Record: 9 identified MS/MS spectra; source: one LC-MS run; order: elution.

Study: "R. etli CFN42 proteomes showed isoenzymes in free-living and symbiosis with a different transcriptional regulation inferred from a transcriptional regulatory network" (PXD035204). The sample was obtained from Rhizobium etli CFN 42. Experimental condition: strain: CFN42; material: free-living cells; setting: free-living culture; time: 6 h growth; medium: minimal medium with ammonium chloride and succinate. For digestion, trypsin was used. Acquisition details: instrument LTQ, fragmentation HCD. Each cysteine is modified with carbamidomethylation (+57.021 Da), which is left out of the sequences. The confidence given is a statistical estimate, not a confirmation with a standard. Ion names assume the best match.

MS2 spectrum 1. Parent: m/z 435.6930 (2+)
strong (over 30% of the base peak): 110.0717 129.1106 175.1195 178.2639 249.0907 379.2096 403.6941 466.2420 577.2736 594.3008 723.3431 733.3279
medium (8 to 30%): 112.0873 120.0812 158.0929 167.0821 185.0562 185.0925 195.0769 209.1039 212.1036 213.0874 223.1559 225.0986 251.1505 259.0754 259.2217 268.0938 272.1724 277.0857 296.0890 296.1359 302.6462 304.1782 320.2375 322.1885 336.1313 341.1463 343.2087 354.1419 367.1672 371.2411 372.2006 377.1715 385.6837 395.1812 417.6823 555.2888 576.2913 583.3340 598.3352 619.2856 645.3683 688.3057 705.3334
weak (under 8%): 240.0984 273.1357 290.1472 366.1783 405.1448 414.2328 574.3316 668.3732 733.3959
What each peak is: 175.1195 [y1], 322.1885 [y2], 379.2096 [y3], 466.2420 [y4], 594.3008 [y5], 723.3431 [y6], 277.0857 [b2], 405.1448 [b3], 158.0929 [y1-NH3], 304.1782 [y2-H2O], 576.2913 [y5-H2O], 577.2736 [y5-NH3], 705.3334 [y6-H2O], 213.0874 [b2-CH4SO], 259.0754 [b2-H2O], 341.1463 [b3-CH4SO], 249.0907 [a2], 403.6941 [prec-CH4SO^2], 112.0873 [R-NH3 immonium], 120.0812 [F immonium]
Proposed sequence: M(+15.99)EQSGFR - very strong
Modified residues: oxidation on M1
Chemical formula: C35H55N11O13S
Intensity explained: 48%
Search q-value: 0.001
Protein's organism: Rhizobium etli

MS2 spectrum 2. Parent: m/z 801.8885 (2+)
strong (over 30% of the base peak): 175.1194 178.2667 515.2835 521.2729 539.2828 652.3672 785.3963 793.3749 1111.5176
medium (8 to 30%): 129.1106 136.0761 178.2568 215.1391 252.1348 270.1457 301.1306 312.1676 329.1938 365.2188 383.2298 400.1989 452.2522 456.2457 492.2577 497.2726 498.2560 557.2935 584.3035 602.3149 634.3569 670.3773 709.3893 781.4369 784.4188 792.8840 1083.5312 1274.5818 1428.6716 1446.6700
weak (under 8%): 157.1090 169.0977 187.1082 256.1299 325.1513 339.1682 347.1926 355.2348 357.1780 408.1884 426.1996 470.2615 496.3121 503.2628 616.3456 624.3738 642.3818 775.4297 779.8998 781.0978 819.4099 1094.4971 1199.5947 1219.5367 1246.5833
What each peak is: 175.1194 [y1], 329.1938 [y3], 492.2577 [y4], 1219.5367 [y10], 1446.6700 [y13], 819.4099 [b8], 1111.5176 [b10], 1274.5818 [b11], 157.1090 [y1-H2O], 312.1676 [y3-NH3], 1094.4971 [b10-NH3], 1083.5312 [a10], 1246.5833 [a11], 792.8840 [prec-H2O^2], 793.3749 [prec-NH3^2], 136.0761 [Y immonium]
Proposed sequence: RGAVFSSNYEYPGR - strong
Modified residues: none
Chemical formula: C71H103N21O22
Intensity explained: 31%
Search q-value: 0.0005
Protein's organism: Rhizobium etli

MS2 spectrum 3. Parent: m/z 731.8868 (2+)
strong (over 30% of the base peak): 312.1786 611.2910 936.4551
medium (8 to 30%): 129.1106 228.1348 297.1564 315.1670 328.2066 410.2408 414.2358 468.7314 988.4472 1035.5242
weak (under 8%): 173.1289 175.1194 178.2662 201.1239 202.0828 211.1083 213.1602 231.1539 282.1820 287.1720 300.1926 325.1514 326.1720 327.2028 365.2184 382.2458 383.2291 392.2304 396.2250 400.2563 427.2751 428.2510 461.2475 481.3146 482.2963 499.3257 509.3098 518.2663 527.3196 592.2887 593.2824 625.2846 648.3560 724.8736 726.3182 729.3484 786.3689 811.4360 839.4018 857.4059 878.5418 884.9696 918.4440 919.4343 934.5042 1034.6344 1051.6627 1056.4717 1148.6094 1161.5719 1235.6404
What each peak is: 175.1194 [y1], 312.1786 [y2], 611.2910 [y5], 726.3182 [y6], 839.4018 [y7], 936.4551 [y8], 468.7314 [y8^2], 1035.5242 [y9], 518.2663 [y9^2], 1148.6094 [y10], 1235.6404 [y11], 228.1348 [b2], 315.1670 [b3], 428.2510 [b4], 527.3196 [b5], 593.2824 [y5-H2O], 918.4440 [y8-H2O], 919.4343 [y8-NH3], 211.1083 [b2-NH3], 297.1564 [b3-H2O], 410.2408 [b4-H2O], 509.3098 [b5-H2O], 287.1720 [a3], 400.2563 [a4], 499.3257 [a5], 173.1289 [int SI-CO], 201.1239 [int SI], 202.0828 [int NS], 213.1602 [int IV], 282.1820 [int SIV-H2O], 300.1926 [int SIV], 326.1720 [int PLD], 414.2358 [int NSIV], 625.2846 [int PLDPSD]
Proposed sequence: LNSIVPLDPSDHR - very strong
Modified residues: none
Chemical formula: C63H103N19O21
Intensity explained: 75%
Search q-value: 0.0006
Protein's organism: Rhizobium etli

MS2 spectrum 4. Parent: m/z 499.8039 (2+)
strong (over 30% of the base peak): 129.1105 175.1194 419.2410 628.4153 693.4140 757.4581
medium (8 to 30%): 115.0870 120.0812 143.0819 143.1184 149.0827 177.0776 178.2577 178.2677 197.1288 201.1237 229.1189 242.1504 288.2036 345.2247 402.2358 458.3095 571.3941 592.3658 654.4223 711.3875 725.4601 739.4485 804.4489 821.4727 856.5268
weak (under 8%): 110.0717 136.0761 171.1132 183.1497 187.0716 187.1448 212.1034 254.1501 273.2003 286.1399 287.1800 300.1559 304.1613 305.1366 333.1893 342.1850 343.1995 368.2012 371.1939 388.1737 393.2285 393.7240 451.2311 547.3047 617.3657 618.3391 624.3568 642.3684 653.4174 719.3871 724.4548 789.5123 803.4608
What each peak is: 175.1194 [y1], 288.2036 [y2], 345.2247 [y3], 458.3095 [y4], 571.3941 [y5], 628.4153 [y6], 757.4581 [y7], 856.5268 [y8], 143.0819 [b2], 242.1504 [b3], 371.1939 [b4], 739.4485 [y7-H2O], 115.0870 [a2], 343.1995 [a4], 143.1184 [int AV-CO], 171.1132 [int AV], 187.0716 [int EG], 201.1237 [int VE-CO], 229.1189 [int VE], 286.1399 [int VEG], 300.1559 [int AVE]
Proposed sequence: AAVEGILGIR - very strong
Modified residues: none
Chemical formula: C44H79N13O13
Intensity explained: 51%
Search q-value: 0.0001
Protein's organism: Rhizobium etli

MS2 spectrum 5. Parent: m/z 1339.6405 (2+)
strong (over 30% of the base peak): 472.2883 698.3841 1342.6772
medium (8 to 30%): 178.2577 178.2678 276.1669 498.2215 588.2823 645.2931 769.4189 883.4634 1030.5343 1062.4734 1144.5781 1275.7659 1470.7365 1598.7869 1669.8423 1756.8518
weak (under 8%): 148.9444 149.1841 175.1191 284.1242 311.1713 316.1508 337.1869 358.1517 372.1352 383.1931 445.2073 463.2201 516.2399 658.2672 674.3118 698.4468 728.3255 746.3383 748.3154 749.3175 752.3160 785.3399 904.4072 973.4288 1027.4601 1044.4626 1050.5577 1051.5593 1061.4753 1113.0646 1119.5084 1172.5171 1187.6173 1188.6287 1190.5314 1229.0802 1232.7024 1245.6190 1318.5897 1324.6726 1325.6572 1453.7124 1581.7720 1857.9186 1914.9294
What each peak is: 175.1191 [y1], 276.1669 [y2], 472.2883 [y4], 698.3841 [y6], 769.4189 [y7], 883.4634 [y8], 1030.5343 [y9], 1144.5781 [y10], 1245.6190 [y11], 1342.6772 [y12], 1470.7365 [y13], 1598.7869 [y14], 1669.8423 [y15], 1756.8518 [y16], 1857.9186 [y17], 1914.9294 [y18], 1324.6726 [y12-H2O], 1325.6572 [y12-NH3], 1453.7124 [y13-NH3], 1581.7720 [y14-NH3], 284.1242 [b3-H2O], 383.1931 [b4-H2O], 498.2215 [b5-H2O], 645.2931 [b6-H2O], 746.3383 [b7-H2O], 904.4072 [b9-H2O], 1062.4734 [b11-H2O], 1190.5314 [b12-H2O], 1318.5897 [b13-H2O], 316.1508 [int TVD], 463.2201 [int TVDF]
Proposed sequence: EATVDFTGTSAQQPTNFNAPEPVTR - very strong
Modified residues: none
Chemical formula: C115H176N32O42
Intensity explained: 72%
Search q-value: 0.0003
Protein's organism: Rhizobium etli

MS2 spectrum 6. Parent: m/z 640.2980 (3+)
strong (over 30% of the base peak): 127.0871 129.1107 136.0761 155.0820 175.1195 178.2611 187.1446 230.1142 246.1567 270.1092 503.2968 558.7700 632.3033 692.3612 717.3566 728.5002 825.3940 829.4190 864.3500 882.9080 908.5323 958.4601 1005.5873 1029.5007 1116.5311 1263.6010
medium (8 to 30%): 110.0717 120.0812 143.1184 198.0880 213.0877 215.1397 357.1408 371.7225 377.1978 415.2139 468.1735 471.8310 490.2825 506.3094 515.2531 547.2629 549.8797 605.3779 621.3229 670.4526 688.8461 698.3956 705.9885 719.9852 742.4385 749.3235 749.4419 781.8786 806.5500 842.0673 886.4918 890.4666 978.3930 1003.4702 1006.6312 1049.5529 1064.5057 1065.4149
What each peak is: 175.1195 [y1], 377.1978 [y3], 490.2825 [y4], 621.3229 [y5], 692.3612 [y6], 829.4190 [y7], 415.2139 [y7^2], 958.4601 [y8], 1029.5007 [y9], 515.2531 [y9^2], 1116.5311 [y10], 558.7700 [y10^2], 1263.6010 [y11], 632.3033 [y11^2], 688.8461 [y12^2], 717.3566 [y13^2], 781.8786 [y14^2], 825.3940 [y15^2], 882.9080 [y16^2], 155.0820 [b2], 270.1092 [b3], 357.1408 [b4], 468.1735 [b5-H2O], 127.0871 [a2], 213.0877 [int PD], 110.0717 [H immonium], 120.0812 [F immonium]
Proposed sequence: GPDSEGIFSAEHAMLAMR - very strong
Modified residues: none
Chemical formula: C81H127N23O27S2
Intensity explained: 50%
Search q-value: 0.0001
Protein's organism: Rhizobium etli

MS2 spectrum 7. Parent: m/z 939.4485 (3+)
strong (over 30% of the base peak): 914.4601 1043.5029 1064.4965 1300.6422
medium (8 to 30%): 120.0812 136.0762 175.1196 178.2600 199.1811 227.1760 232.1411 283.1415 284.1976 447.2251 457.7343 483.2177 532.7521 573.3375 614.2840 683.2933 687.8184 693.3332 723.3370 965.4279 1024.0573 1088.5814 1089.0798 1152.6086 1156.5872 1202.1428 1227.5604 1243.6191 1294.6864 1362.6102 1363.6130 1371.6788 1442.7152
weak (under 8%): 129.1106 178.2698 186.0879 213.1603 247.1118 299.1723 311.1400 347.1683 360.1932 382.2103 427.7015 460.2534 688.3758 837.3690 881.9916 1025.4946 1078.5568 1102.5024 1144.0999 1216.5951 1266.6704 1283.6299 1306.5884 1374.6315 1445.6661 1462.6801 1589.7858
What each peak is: 175.1196 [y1], 232.1411 [y2], 347.1683 [y3], 460.2534 [y4], 573.3375 [y5], 914.4601 [y8], 457.7343 [y8^2], 1043.5029 [y9], 1156.5872 [y10], 1243.6191 [y11], 1300.6422 [y12], 1371.6788 [y13], 1442.7152 [y14], 1589.7858 [y15], 683.2933 [b7], 837.3690 [b9], 965.4279 [b10], 483.2177 [b10^2], 1064.4965 [b11], 532.7521 [b11^2], 1227.5604 [b12], 614.2840 [b12^2], 1374.6315 [b13], 687.8184 [b13^2], 1445.6661 [b14], 723.3370 [b14^2], 1025.4946 [y9-H2O], 186.0879 [int AN], 199.1811 [int II-CO], 227.1760 [int II], 283.1415 [int ANP], 311.1400 [int YF], 382.2103 [int PGQV], 120.0812 [F immonium], 136.0762 [Y immonium]
Proposed sequence: MGAHTANPGQVYFAAGSLEPEDIIDGR - very strong
Modified residues: none
Chemical formula: C122H186N34O41S
Intensity explained: 69%
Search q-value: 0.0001
Protein's organism: Rhizobium etli

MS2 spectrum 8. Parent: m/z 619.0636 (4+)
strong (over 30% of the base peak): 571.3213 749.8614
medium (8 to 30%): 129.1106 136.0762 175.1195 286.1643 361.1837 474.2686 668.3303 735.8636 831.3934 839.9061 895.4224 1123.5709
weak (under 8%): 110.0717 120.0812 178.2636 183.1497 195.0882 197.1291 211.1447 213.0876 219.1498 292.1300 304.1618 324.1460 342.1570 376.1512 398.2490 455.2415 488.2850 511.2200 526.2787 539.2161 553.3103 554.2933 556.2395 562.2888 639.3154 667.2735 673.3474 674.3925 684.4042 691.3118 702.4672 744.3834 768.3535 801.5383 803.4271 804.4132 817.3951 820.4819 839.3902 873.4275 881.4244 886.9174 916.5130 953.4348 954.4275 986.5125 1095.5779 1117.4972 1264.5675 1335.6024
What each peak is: 175.1195 [y1], 361.1837 [y3], 474.2686 [y4], 571.3213 [y5], 286.1643 [y5^2], 684.4042 [y6], 195.0882 [b2], 342.1570 [b3], 455.2415 [b4], 526.2787 [b5], 673.3474 [b6], 744.3834 [b7], 873.4275 [b8], 986.5125 [b9], 1123.5709 [b10], 562.2888 [b10^2], 668.3303 [b12^2], 749.8614 [b13^2], 831.3934 [b14^2], 895.4224 [b15^2], 553.3103 [y5-H2O], 554.2933 [y5-NH3], 324.1460 [b3-H2O], 886.9174 [b15-NH3^2], 1095.5779 [a10], 183.1497 [int IP-CO], 211.1447 [int IP], 213.0876 [int PD], 292.1300 [int YQ], 376.1512 [int PDY], 539.2161 [int PDYY], 667.2735 [int PDYYQ], 110.0717 [H immonium], 120.0812 [F immonium], 136.0762 [Y immonium]
Proposed sequence: HGFLAFAEIHPDYYQIPLADR - very strong
Modified residues: none
Chemical formula: C117H165N29O31
Intensity explained: 78%
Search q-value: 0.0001
Protein's organism: Rhizobium etli

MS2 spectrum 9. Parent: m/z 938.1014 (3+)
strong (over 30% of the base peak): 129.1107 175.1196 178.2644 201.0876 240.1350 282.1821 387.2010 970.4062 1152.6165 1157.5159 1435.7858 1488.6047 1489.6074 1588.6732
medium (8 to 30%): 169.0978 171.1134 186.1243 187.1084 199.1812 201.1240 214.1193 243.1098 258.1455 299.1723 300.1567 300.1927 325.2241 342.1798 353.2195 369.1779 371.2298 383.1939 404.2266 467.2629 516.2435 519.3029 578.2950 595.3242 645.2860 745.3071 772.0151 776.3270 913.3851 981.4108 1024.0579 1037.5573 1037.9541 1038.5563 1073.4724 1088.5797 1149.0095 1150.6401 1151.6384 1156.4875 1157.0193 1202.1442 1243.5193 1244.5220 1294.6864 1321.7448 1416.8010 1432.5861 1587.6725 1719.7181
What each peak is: 175.1196 [y1], 387.2010 [y3], 516.2435 [y4], 645.2860 [y5], 776.3270 [y6], 913.3851 [y7], 970.4062 [y8], 1156.4875 [y9], 1243.5193 [y10], 1488.6047 [y13], 1587.6725 [y14], 1157.0193 [y21^2], 201.1240 [b2], 300.1927 [b3], 371.2298 [b4], 282.1821 [b3-H2O], 353.2195 [b4-H2O], 214.1193 [int VGG], 240.1350 [int PAA], 258.1455 [int SVA], 299.1723 [int ALN], 300.1567 [int VAE], 369.1779 [int AEPA], 467.2629 [int PAALN], 595.3242 [int PAALNQ], 1244.5220 [y10 13C], 1489.6074 [y13 13C], 1588.6732 [y14 13C]
Proposed sequence: LSVAEPAALNQMVGGMSWGHMEEPDR - very strong
Modified residues: none
Chemical formula: C119H186N34O39S3
Intensity explained: 49%
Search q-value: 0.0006
Protein's organism: Rhizobium etli